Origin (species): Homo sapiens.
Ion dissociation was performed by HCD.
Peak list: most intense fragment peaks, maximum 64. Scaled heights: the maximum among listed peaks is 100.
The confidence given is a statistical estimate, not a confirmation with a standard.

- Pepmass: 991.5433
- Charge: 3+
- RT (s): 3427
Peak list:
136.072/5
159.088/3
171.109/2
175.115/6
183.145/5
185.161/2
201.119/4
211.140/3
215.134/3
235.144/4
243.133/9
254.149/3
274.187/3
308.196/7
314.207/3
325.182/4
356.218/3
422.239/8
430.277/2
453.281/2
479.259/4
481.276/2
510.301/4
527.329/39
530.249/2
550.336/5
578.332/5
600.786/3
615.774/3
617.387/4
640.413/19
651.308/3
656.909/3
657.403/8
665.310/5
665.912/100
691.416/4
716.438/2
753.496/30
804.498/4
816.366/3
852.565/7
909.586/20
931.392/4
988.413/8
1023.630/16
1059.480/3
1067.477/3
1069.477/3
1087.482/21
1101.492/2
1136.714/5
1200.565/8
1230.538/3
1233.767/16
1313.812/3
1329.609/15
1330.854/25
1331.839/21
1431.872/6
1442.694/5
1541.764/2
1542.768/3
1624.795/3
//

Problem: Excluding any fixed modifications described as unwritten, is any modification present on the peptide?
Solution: No modifications to list.

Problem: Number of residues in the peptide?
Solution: Residue count: 27.

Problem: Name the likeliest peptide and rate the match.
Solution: VYWTHEDGVLELVTPPLNGVILPGVVR
Match confidence: 99%

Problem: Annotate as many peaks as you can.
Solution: 665.912 y13²⁺, 527.329 y5, 753.496 y7, 1087.482 b9, 909.586 y9, 640.413 y6, 1233.767 y12, 1023.630 y10, 1329.609 b11, 243.133 internal LE, 657.403 y13-NH3²⁺, 422.239 internal PPLN, 988.413 b8, 1200.565 b10, 852.565 y8, 308.196 internal PPL, 1431.872 y14, 1442.694 b12, 1136.714 y11, 578.332 internal PPLNGV, 665.310 b11²⁺, 510.301 y5-NH3, 479.259 internal PPLNG, 617.387 y12²⁺, 931.392 b7, 235.144 a2, 356.218 internal LEL, 254.149 internal PGV, 1624.795 b14-H2O, 816.366 b6, 1069.477 b9-H2O, 600.786 b10²⁺, 274.187 y2, 314.207 internal LVT, 1542.768 b13 iso1, 481.276 internal PLNGV, 1541.764 b13, 716.438 y14²⁺, 430.277 y4

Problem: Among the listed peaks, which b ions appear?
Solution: b6, b7, b8, b9, b10, b11, b12 and b13.